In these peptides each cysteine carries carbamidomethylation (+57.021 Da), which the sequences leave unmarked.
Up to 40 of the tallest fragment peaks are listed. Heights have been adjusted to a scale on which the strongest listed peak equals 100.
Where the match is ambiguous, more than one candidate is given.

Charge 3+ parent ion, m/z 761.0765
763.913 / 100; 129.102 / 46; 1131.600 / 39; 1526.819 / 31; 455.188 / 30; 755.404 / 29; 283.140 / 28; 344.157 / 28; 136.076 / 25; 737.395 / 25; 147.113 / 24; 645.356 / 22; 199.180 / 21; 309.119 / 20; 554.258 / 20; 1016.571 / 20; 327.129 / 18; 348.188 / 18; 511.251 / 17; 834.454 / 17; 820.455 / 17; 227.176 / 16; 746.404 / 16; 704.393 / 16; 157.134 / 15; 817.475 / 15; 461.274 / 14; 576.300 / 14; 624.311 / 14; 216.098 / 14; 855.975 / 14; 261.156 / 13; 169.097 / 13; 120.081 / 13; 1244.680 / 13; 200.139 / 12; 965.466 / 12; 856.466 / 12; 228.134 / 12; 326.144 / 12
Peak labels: {"y1 +K": 147.113, "y2 +N": 261.156, "y3 +S": 348.188, "y4 +I": 461.274, "y5 +D": 576.300, "y6 +K": 704.393, "y7 +L": 817.475, "y9 +AQ": 1016.571, "y10 +D": 1131.600, "y11 +I": 1244.680, "y14 +PAN": 1526.819, "y14^2": 763.913, "y15^2 +L": 820.455, "y16^2 +A": 855.975, "b2 +QS": 216.098, "b3 +Q": 344.157, "b7": 755.404, "y1-H2O": 129.102, "b3-H2O": 326.144, "b3-NH3": 327.129, "b4-NH3": 455.188, "b5-NH3": 554.258, "b6-H2O": 624.311, "b7-H2O": 737.395, "b8-H2O": 834.454, "internal PA": 169.097, "internal QV-CO": 200.139, "internal QV": 228.134, "internal PAN": 283.140, "internal PANID": 511.251}
Ranked matches:
#1 QSQQVALPANIDAQLKDISNK, probability 99%
Mods: none; Monoisotopic mass: 2280.2074 Da; Mass error: +0.1 ppm; Share of listed intensity explained: 80%; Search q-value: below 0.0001; Species: Fervidobacterium pennivorans; Order not shown by the fragments: Q1-S2, Q4-V5, P8-N10, A13-Q14

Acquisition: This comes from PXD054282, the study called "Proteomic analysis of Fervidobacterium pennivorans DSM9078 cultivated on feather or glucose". The origin of the sample is Fervidobacterium pennivorans DSM 9078. Sample conditions: strain: DSM 9078; genome: CP003260. Digestion was done with trypsin. MS instrument: Orbitrap Exploris 480.